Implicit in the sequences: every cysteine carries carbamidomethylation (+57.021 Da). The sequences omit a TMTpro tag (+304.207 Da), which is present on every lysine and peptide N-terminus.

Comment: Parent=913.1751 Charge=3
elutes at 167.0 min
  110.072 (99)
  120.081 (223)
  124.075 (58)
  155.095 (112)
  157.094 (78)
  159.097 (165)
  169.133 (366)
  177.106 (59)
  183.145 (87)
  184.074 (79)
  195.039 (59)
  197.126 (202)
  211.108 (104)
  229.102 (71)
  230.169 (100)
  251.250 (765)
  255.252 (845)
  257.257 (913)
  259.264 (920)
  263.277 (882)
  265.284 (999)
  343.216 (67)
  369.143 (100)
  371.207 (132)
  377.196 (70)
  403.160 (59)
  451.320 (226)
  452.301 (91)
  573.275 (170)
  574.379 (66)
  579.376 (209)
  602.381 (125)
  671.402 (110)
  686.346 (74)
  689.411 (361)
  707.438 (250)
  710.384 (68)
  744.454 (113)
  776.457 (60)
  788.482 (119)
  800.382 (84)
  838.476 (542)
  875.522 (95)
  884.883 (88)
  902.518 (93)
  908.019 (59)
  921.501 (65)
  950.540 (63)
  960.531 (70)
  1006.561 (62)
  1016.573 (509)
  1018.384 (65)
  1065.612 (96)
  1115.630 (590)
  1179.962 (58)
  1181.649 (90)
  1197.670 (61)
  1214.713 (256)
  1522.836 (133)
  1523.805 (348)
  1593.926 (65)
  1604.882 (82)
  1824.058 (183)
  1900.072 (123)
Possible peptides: {"PSISVNNVVPVFDNLMQQK": 0.99}
Mods: only the fixed ones
Formula: C110[13C]14H203N27[15N]4O35S
Precursor error: -3.5 ppm
Matched intensity: 33%
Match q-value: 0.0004
Species: Cricetulus griseus
Cleavage: one end was not made by the enzyme
Stretches of unproven order: P1-I3, P10-D13, N14-L15
Assignments:
  110.072 (99) [unassigned]
  120.081 (223) [imm. F]
  124.075 (58) [unassigned]
  155.095 (112) [unassigned]
  157.094 (78) [unassigned]
  159.097 (165) [unassigned]
  169.133 (366) [unassigned]
  177.106 (59) [unassigned]
  183.145 (87) [unassigned]
  184.074 (79) [unassigned]
  195.039 (59) [unassigned]
  197.126 (202) [unassigned]
  211.108 (104) [unassigned]
  229.102 (71) [unassigned]
  230.169 (100) [unassigned]
  251.250 (765) [unassigned]
  255.252 (845) [unassigned]
  257.257 (913) [unassigned]
  259.264 (920) [unassigned]
  263.277 (882) [unassigned]
  265.284 (999) [unassigned]
  343.216 (67) [unassigned]
  369.143 (100) [unassigned]
  371.207 (132) [unassigned]
  377.196 (70) [unassigned]
  403.160 (59) [unassigned]
  451.320 (226) [y1]
  452.301 (91) [unassigned]
  573.275 (170) [unassigned]
  574.379 (66) [a3]
  579.376 (209) [y2]
  602.381 (125) [b3]
  671.402 (110) [b4-18]
  686.346 (74) [int(PVFDNL)]
  689.411 (361) [b4]
  707.438 (250) [y3]
  710.384 (68) [unassigned]
  744.454 (113) [unassigned]
  776.457 (60) [unassigned]
  788.482 (119) [b5]
  800.382 (84) [unassigned]
  838.476 (542) [y4]
  875.522 (95) [unassigned]
  884.883 (88) [unassigned]
  902.518 (93) [b6]
  908.019 (59) [unassigned]
  921.501 (65) [unassigned]
  950.540 (63) [unassigned]
  960.531 (70) [unassigned]
  1006.561 (62) [unassigned]
  1016.573 (509) [b7]
  1018.384 (65) [unassigned]
  1065.612 (96) [y6]
  1115.630 (590) [b8]
  1179.962 (58) [unassigned]
  1181.649 (90) [unassigned]
  1197.670 (61) [b9-17]
  1214.713 (256) [b9]
  1522.836 (133) [unassigned]
  1523.805 (348) [y10]
  1593.926 (65) [unassigned]
  1604.882 (82) [y11-18]
  1824.058 (183) [unassigned]
  1900.072 (123) [b15]

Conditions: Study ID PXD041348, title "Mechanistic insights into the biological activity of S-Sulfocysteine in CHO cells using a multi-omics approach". This one is from Cricetulus griseus. Sample details: run type: fraction series; strain: CHO-K1 GS; material: cells; extract: tryptic peptides, high pH reversed-phase fraction; fraction: fraction 4. Peptides were produced with trypsin as the protease. Instrument of acquisition: timsTOF Pro.